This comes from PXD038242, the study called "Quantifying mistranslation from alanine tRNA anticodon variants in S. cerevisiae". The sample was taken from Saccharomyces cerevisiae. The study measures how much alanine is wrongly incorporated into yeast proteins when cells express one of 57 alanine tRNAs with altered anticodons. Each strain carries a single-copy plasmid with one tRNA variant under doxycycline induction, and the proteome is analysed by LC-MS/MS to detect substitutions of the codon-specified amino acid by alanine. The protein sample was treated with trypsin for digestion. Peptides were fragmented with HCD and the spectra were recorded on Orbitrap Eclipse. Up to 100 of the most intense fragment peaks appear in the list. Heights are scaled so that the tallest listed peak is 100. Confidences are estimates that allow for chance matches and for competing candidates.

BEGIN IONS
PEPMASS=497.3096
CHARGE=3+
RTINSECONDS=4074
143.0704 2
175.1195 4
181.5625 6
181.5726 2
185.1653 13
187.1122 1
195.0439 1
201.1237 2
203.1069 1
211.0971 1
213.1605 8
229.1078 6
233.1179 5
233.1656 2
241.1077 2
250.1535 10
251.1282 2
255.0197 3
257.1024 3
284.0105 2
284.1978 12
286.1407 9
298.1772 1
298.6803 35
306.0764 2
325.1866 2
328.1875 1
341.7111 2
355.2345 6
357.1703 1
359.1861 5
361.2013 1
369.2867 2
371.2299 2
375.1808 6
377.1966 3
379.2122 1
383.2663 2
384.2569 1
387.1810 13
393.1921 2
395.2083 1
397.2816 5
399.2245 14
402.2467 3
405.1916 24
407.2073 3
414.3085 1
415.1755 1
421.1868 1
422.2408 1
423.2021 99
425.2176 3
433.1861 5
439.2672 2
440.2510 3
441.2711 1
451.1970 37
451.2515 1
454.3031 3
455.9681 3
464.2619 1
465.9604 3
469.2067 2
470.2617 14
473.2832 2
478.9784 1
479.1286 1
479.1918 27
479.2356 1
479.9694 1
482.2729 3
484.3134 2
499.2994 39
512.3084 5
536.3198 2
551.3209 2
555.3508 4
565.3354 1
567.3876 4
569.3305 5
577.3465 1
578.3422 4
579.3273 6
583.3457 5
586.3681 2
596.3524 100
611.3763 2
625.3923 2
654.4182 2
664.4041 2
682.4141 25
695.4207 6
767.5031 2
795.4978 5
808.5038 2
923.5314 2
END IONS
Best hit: IVALK(ac)DIVPPGK(ac)R
Probability: 90%
Monoisotopic mass: 1488.9028 Da | Mass error: +2.8 ppm | Cleavages seen: 10 of 12 | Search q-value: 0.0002 | Precursor neutral mass: 1488.907 Da | Residues whose order the peaks leave open: I1-V2, G11-K12
Interpreted peaks:
y1: 175.12
y3: 402.25
y4: 499.30
y4^2: 250.15
y5: 596.35
y5^2: 298.68
y6: 695.42
y7: 808.50
y8: 923.53
b2: 213.16
b3: 284.20
b4: 397.28
b5: 567.39
b6: 682.41
b6^2: 341.71
b7: 795.50
y4-NH3: 482.27
y5-NH3: 579.33
b6-H2O: 664.40
a2: 185.17
a4: 369.29
a6: 654.42
a7: 767.50
int K(ac)D: 286.14
int PGK(ac): 325.19
int DIV: 328.19
int ALK(ac): 355.23
int LK(ac)D: 399.22
int PPGK(ac): 422.24
int VALK(ac): 454.30
int ALK(ac)D: 470.26
int LK(ac)DI: 512.31